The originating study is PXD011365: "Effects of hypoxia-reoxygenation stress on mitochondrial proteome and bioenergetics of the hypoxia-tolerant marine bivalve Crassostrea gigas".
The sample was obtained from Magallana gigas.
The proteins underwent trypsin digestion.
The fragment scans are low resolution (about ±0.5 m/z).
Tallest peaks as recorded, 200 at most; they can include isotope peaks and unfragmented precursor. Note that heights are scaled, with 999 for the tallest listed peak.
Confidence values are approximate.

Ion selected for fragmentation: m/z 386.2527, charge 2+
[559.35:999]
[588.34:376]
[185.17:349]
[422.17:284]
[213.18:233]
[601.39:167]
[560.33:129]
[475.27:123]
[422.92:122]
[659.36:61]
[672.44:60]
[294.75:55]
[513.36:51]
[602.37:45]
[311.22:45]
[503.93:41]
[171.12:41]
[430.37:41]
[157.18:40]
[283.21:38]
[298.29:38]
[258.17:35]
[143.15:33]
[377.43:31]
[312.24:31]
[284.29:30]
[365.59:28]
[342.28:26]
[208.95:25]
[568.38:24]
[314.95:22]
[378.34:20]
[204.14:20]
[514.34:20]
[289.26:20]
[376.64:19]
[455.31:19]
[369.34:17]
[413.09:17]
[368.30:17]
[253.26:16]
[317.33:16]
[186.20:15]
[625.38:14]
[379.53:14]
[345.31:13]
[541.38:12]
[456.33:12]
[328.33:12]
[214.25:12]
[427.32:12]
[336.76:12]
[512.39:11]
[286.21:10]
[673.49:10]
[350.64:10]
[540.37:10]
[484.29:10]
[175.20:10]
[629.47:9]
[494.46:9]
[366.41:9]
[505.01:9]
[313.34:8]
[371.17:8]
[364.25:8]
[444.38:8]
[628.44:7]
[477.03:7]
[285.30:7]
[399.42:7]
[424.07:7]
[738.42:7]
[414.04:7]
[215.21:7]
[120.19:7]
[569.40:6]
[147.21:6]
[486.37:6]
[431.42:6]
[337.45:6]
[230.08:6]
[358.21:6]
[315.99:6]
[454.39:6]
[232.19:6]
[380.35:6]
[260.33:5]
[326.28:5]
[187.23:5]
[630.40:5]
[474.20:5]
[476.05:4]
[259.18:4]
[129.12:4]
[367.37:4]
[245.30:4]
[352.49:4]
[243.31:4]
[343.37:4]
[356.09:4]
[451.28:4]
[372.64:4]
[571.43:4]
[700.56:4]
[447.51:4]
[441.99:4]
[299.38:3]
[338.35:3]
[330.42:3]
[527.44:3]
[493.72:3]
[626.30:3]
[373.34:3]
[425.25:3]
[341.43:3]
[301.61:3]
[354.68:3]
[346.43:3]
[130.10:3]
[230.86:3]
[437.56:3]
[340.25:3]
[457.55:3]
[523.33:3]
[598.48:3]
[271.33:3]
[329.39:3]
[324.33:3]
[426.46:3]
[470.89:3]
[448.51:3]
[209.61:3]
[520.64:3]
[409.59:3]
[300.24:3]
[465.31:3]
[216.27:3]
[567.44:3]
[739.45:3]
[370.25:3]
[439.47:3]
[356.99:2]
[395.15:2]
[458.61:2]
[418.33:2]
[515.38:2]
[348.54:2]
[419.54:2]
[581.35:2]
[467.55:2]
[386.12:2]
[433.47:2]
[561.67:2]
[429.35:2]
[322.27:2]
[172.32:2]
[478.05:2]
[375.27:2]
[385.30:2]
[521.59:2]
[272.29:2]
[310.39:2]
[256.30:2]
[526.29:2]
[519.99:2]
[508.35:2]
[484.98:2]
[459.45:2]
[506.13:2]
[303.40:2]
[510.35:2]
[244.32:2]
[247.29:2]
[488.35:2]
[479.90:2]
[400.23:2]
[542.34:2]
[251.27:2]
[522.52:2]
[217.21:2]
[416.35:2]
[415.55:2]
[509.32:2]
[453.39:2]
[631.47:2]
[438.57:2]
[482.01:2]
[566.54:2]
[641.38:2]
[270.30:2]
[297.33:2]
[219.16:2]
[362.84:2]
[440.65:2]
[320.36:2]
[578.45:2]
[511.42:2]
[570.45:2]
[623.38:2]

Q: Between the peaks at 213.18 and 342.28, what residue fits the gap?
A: The gap amounts to 129.10; the matching residue is glutamate (E) at residue mass 129.04.

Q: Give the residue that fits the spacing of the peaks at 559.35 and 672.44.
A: The separation is 113.09, consistent with leucine or isoleucine (L/I) at residue mass 113.08.

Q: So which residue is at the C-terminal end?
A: Lysine [K].

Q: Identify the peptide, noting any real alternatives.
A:
1) VIELLGK: 0.98

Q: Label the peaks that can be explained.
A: 204.14 is y2 | 430.37 is y4 | 559.35 is y5 | 672.44 is y6 | 213.18 is b2 | 342.28 is b3 | 568.38 is b5 | 185.17 is a2 | 377.43 is prec-H2O^2 | 431.42 is y4 M+1 | 560.33 is y5 M+1 | 569.40 is b5 M+1 | 673.49 is y6 M+1

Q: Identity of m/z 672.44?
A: The signal at m/z 672.44 is annotated y6: the last 6 residues (IELLGK), charge 1+.